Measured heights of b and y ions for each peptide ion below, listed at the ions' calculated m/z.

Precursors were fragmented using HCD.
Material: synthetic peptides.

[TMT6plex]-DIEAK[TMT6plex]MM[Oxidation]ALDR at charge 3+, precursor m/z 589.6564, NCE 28
175.119 / 100 <y1>, 345.197 / 15 <b1>, 508.313 / 15 <b5++>, 573.833 / 15 <b6++>, 587.324 / 15 <b3>,
590.823 / 20 <y8++>, 647.351 / 10 <b7++>, 682.870 / 10 <b8++>, 711.886 / 10 <y10++>, 739.412 / 10 <b9++>,
796.925 / 55 <b10++>

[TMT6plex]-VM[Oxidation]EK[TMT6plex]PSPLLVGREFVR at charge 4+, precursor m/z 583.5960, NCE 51
175.119 / 100 <y1>, 255.145 / 5 <y6+++>, 274.187 / 7 <y2>, 329.239 / 36 <b1>, 382.214 / 4 <y6++>,
421.256 / 24 <y3>, 431.748 / 3 <y7++>, 476.274 / 7 <b2>, 481.791 / 16 <b4++>, 550.298 / 12 <y4>,
573.833 / 6 <b6++>, 576.356 / 8 <y13+++>, 593.359 / 17 <y10++>, 594.695 / 5 <b12+++>, 605.317 / 3 <b3>,
619.370 / 2 <y14+++>, 636.875 / 3 <y11++>, 685.401 / 17 <y12++>, 706.399 / 5 <y5>, 763.421 / 4 <y6>,
813.489 / 2 <b11++>, 862.489 / 4 <y7>, 1029.595 / 3 <b14++>

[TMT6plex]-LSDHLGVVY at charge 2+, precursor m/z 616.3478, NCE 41
182.081 / 2 <y1>, 281.150 / 2 <y2>, 341.690 / 61 <b4++>, 343.254 / 3 <b1>, 398.232 / 9 <b5++>,
426.742 / 36 <b6++>, 430.286 / 3 <b2>, 545.313 / 100 <b3>, 682.372 / 46 <b4>, 795.456 / 2 <b5>,
852.478 / 4 <b6>

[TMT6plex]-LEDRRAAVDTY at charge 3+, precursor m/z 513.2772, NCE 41
182.081 / 66 <y1>, 283.129 / 15 <y2>, 343.254 / 32 <b1>, 372.216 / 7 <b4++>, 450.267 / 5 <b5++>,
472.297 / 53 <b2>, 476.254 / 14 <y8++>, 485.785 / 7 <b6++>, 521.304 / 23 <b7++>, 533.767 / 8 <y9++>,
570.838 / 19 <b8++>, 587.324 / 100 <b3>, 628.351 / 29 <b9++>, 743.425 / 7 <b4>, 795.400 / 3 <y7>

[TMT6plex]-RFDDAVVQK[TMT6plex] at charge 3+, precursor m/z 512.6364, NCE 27
193.639 / 1 <b1++>, 252.671 / 8 <y2++>, 302.205 / 12 <y3++>, 324.687 / 49 <b3++>, 351.739 / 1 <y4++>,
376.276 / 28 <y1>, 382.200 / 100 <b4++>, 417.719 / 22 <b5++>, 467.253 / 62 <b6++>, 504.334 / 58 <y2>,
516.787 / 66 <b7++>, 580.817 / 16 <b8++>, 603.403 / 33 <y3>, 702.471 / 4 <y4>, 763.394 / 2 <b4>,
773.508 / 23 <y5>, 834.431 / 4 <b5>, 888.535 / 9 <y6>, 933.499 / 7 <b6>, 1032.568 / 2 <b7>